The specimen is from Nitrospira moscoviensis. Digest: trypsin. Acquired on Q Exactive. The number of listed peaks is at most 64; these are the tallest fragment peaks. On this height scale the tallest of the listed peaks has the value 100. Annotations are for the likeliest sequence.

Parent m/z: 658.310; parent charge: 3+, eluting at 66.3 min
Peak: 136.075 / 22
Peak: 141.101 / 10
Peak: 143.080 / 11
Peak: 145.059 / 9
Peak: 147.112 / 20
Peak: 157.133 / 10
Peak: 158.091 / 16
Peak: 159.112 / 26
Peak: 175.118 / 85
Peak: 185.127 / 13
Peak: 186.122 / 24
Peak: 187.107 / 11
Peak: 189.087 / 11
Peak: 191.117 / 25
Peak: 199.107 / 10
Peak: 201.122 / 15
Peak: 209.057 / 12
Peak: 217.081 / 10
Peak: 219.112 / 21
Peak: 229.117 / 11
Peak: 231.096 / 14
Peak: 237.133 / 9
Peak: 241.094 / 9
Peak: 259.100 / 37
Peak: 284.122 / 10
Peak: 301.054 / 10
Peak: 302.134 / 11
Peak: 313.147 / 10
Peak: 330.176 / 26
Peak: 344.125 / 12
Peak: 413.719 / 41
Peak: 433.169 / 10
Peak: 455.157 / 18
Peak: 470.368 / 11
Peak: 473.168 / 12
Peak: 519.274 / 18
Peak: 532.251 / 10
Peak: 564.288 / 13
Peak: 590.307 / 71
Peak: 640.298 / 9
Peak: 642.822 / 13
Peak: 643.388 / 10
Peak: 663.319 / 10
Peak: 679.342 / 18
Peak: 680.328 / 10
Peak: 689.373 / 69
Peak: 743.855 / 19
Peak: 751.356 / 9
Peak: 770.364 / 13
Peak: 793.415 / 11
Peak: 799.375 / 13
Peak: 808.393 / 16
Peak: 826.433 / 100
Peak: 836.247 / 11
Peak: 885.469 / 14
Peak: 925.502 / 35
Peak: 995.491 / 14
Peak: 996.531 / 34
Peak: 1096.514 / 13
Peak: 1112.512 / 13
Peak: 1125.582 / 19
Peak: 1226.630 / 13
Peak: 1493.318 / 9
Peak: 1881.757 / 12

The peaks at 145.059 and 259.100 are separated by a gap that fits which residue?
Taking the difference yields 114.041, in agreement with asparagine (N), residue mass 114.043.

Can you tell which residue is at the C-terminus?
It is arginine (R).

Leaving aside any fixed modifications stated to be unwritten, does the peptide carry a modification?
Yes, record carbamidomethylation on C15.

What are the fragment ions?
- y1+, 175.12
- y4+, 519.27
- y5+, 590.31
- y6+, 689.37
- y7+, 826.43
- y7++, 413.72
- y8+, 925.50
- y9+, 996.53
- y10+, 1125.58
- y11+, 1226.63
- y12++, 679.34
- y13++, 743.86
- y14++, 808.39
- b2+, 145.06
- b3+, 259.10
- y1-NH3+, 158.09
- y14-H2O++, 799.38
- b3-H2O+, 241.09
- AI-CO internal, 157.13
- AI internal, 185.13
- VE-CO internal, 201.12
- VE internal, 229.12
- TE internal, 231.10
- VH internal, 237.13
- TEA-H2O internal, 284.12
- TEA internal, 302.13

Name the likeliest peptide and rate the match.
{"GSNVEEMTEAVHVAC[Carbamidomethyl]AIR": "secure"}